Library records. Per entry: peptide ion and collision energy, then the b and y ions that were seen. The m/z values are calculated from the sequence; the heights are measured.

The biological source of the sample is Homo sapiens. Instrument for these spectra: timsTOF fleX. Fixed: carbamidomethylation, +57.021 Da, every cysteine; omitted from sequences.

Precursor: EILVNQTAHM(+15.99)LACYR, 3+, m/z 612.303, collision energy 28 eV
356.218 65 b(3)
483.718 61 y(7)²⁺
498.213 17 y(3)
569.250 19 y(4)
690.811 83 y(11)²⁺
740.345 79 y(12)²⁺
796.887 100 y(13)²⁺
829.370 31 y(6)
1266.572 8 y(10)

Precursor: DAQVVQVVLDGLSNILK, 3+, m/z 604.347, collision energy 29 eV
315.130 39 b(3)
414.198 73 b(4)
487.324 68 y(4)
513.267 53 b(5)
536.324 46 y(10)²⁺
574.356 34 y(5)
641.325 24 b(6)
687.440 24 y(6)
699.422 9 y(13)²⁺
740.394 92 b(7)
744.461 29 y(7)
839.462 57 b(8)
859.488 93 y(8)
972.572 100 y(9)
1071.641 96 y(10)

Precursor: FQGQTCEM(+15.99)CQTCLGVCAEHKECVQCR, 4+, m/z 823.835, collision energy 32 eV
276.134 40 b(2)
333.156 51 b(3)
461.214 30 b(4)
463.208 42 y(3)
562.262 18 b(5)
562.277 42 y(4)
722.293 77 b(6)
738.811 97 y(11)²⁺
788.345 79 y(12)²⁺
816.856 95 y(13)²⁺
851.335 27 b(7)
851.350 52 y(6)
953.413 66 y(15)²⁺
998.371 100 b(8)
1003.937 71 y(16)²⁺
1116.504 29 y(8)
1286.460 62 b(10)

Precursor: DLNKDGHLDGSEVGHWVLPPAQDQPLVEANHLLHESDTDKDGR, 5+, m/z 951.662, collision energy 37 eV
390.685 7 b(7)²⁺
691.337 30 y(6)
893.396 29 y(8)
918.927 63 y(16)²⁺
930.437 7 b(17)²⁺
968.461 100 y(17)²⁺
986.979 47 b(18)²⁺
1008.474 17 b(9)
1022.439 50 y(9)
1025.003 32 y(18)²⁺
1035.506 36 b(19)²⁺
1073.530 56 y(19)²⁺
1183.580 41 b(22)²⁺
1195.073 31 y(21)²⁺
1241.093 56 b(23)²⁺
1305.123 28 b(24)²⁺
1448.215 44 y(26)²⁺

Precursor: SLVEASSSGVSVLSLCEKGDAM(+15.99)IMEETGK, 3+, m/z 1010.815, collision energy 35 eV
300.192 85 b(3)
500.271 100 b(5)
587.304 12 b(6)
674.336 67 b(7)
761.368 78 b(8)
917.457 12 b(10)
917.467 21 b(18)²⁺
1004.490 74 b(11)
1057.494 61 y(19)²⁺
1135.539 94 y(21)²⁺
1179.055 50 y(22)²⁺
1216.642 14 b(13)
1222.571 17 y(23)²⁺
1301.606 64 y(25)²⁺

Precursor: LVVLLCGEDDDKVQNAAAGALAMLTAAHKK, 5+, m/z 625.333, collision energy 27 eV
425.312 47 b(4)
483.304 69 y(4)
606.350 59 y(12)²⁺
641.869 75 y(13)²⁺
655.389 40 y(6)
677.387 72 y(14)²⁺
768.473 38 y(7)
769.927 50 y(16)²⁺
883.491 56 y(18)²⁺
884.491 43 b(8)
885.441 100 b(16)²⁺
899.513 12 y(8)
1083.634 30 y(10)
1211.693 12 y(12)

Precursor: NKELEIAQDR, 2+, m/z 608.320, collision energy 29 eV
372.188 100 b(3)
489.242 54 y(4)
602.326 68 y(5)
614.314 56 b(5)
731.368 38 y(6)
844.452 26 y(7)
973.495 22 y(8)